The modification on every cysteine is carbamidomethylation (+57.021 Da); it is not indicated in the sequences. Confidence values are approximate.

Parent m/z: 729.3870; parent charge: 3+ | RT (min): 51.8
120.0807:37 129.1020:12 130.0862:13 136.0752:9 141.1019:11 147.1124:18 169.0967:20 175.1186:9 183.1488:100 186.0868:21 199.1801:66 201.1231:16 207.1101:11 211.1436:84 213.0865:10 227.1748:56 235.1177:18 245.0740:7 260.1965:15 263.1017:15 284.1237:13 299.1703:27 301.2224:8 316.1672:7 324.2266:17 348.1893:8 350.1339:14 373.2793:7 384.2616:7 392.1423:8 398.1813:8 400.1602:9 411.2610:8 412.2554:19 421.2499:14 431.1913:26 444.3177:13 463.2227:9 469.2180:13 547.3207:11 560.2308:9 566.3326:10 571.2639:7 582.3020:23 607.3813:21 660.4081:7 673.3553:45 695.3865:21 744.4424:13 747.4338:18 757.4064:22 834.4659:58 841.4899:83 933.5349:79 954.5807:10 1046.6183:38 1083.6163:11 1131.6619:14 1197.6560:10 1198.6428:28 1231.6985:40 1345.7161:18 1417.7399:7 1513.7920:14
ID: PLLSFDPAFDELPHYALLK, 0.99
Modified residues: none
Calculated mass: 2185.1459 Da
Mass error: -3.1 ppm
Protein match: Ribosome biogenesis protein BRX1 homolog (BRIX1, Q8TDN6)
Marked peaks: 147.11 y(1); 260.20 y(2); 373.28 y(3); 444.32 y(4); 607.38 y(5); 744.44 y(6); 841.49 y(7); 421.25 y(7)(2+); 954.58 y(8); 1083.62 y(9); 1198.64 y(10); 1345.72 y(11); 1513.79 y(13); 757.41 y(13)(2+); 211.14 b(2); 324.23 b(3); 411.26 b(4); 673.36 b(6); 129.10 y(1)-18; 130.09 y(1)-17; 183.15 a(2); 141.10 internal PA-28; 169.10 internal PA; 199.18 internal LL-28; 201.12 internal LS; 213.09 internal DP; 227.17 internal LL; 235.12 internal PH; 263.10 internal FD; 284.12 internal DPA; 316.17 internal PAF; 348.19 internal LSF; 350.13 internal SFD; 392.14 internal FDE; 398.18 internal PHY; 431.19 internal FDPA; 469.22 internal PHYA; 560.23 internal PAFDE; 582.30 internal PHYAL; 695.39 internal PHYALL; 120.08 F immonium; 136.08 Y immonium

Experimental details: In terms of species, the sample is from Homo sapiens. Recorded for this sample: strain: Flp-In 293 T-REx; material: cells; genotype: BirA*-GR3KR SUMOylation-deficient glucocorticoid receptor (K277,293,703R), tetracycline-inducible; treatment: dexamethasone; time: 6 h; extract: Strep-Tactin biotin pull-down. Digestion enzyme: trypsin. Acquired on LTQ Orbitrap Elite with HCD.